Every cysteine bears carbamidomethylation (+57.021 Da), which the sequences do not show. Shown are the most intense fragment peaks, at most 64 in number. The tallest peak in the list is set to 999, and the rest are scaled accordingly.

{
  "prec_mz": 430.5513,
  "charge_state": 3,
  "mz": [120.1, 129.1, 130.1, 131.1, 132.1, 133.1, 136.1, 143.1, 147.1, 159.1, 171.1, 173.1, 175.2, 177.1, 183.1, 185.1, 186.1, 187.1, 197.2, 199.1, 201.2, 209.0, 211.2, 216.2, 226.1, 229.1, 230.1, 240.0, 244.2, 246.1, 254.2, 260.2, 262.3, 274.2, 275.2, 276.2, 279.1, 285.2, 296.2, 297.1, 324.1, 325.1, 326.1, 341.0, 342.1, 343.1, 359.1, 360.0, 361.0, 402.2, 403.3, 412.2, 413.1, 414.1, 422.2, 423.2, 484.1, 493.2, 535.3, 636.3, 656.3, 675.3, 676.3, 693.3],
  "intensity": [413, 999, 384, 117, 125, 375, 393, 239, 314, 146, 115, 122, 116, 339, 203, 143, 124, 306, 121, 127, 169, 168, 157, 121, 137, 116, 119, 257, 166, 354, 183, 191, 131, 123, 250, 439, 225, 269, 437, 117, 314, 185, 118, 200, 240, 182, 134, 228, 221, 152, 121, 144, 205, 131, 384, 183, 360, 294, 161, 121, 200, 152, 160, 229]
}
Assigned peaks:
147.1: y1 +K
275.2: y2 +K
422.2: y3 +F
535.3: y4 +I
636.3: y5 +T
693.3: y6 +G
324.1: b2 +CY
484.1: b3 +C
129.1: y1-H2O
133.1: a1
296.2: a2
120.1: imm F
136.1: imm Y
Ranked matches: {"CYCIGTIFKK": "firm"}
Formula: C58H92N14O15S2; Monoisotopic mass: 1288.6308 Da; Precursor mass error: +1.0 ppm; Bonds covered: 8 of 9; Observed mass: 1288.632 Da; Residues the ladder does not order: C1-Y2

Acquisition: Sampled organism(s): Plasmodium berghei anka. Sample conditions: strain: ANKA. Fragment tolerance: 0.5 m/z.